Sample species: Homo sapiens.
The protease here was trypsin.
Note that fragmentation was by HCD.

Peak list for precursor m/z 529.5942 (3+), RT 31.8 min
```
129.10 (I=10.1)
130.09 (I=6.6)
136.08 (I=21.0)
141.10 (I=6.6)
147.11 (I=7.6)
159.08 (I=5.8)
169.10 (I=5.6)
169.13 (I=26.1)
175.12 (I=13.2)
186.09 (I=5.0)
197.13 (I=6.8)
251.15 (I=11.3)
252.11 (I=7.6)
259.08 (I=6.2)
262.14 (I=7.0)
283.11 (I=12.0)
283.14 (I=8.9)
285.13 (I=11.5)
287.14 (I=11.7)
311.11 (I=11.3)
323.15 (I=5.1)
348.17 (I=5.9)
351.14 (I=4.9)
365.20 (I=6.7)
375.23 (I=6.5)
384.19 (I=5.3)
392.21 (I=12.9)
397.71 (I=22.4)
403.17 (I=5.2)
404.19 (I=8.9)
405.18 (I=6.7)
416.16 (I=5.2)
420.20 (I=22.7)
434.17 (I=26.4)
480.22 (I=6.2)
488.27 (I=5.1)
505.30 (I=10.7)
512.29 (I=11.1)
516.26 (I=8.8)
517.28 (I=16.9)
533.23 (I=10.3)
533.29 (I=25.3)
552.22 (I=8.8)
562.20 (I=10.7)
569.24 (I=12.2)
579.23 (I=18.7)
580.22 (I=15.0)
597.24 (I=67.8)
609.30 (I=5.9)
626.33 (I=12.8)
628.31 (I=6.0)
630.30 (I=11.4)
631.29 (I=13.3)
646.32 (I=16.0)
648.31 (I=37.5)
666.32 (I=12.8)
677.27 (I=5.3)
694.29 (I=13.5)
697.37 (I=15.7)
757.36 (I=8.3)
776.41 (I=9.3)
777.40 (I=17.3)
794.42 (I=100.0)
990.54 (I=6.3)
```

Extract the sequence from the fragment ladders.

Taking the precursor at m/z 529.5942 with its charge of 3+, we get a neutral mass of 1585.761 Da.

y-ion ladder, read starting at the C-terminus, from H2O plus a proton (19.018):
y1 147.11: +128.09 = K
y2 262.14: +115.03 = D
y3 375.23: +113.09 = L/I
y4 512.29: +137.06 = H
y5 626.33: +114.04 = N
y6 697.37: +71.04 = A
y7 794.42: +97.05 = P
y9 990.54: +196.12 = perhaps P + V (order unknown)
From: last y ion; to: whole peptide (MH+); difference: 596.23 = an open gap

b series (read from the N-terminus; start 1.007, a proton):
b2 159.08: +158.07 = perhaps A + S, or G + T (order unknown)
b3 287.14: +128.06 = Q
b4 434.17: +147.03 = M(+15.99)
b5 597.24: +163.07 = Y
b6 694.29: +97.05 = P

Joining the ladders at b 694.29 and y 794.42: 99.07 = V

Combined: [gap 158.07]QM(+15.99)YPVPANHLDK. These steps give only the mass of each gap. Leu and Ile weigh the same, so both are written L.

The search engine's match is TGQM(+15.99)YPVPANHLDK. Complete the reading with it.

TG accounts for the 158.07 gap (calc. 158.069).
Peptide mass: 1585.756 Da (calculated).

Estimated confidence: near certain, 99%
Peak annotations:
y7	794.42
b5	597.24
PANHLD internal	648.31
b4	434.17
PV-CO internal	169.13
PANHL internal	533.29
PANH internal	420.20
y7++	397.71
Imm-Y	136.08
b5-H2O	579.23
y7-NH3	777.40
y6	697.37
b5-NH3	580.22
b6	694.29
y5	626.33
a5	569.24
M(+15.99)Y-CO internal	283.11
b3	287.14
b6-CH4SO	630.30
HL internal	251.15
M(+15.99)Y internal	311.11
y4	512.29
y1-H2O	129.10
y7-H2O	776.41
PAN internal	283.14
NH internal	252.11
y1	147.11
y2	262.14
PV internal	197.13
NHL internal	365.20
y1-NH3	130.09
PA-CO internal	141.10
y3	375.23
y9	990.54
NHLD internal	480.22
y5-NH3	609.30
b2	159.08
PA internal	169.10
b6-NH3	677.27
b4-H2O	416.16
ANH internal	323.15
GQ internal	186.09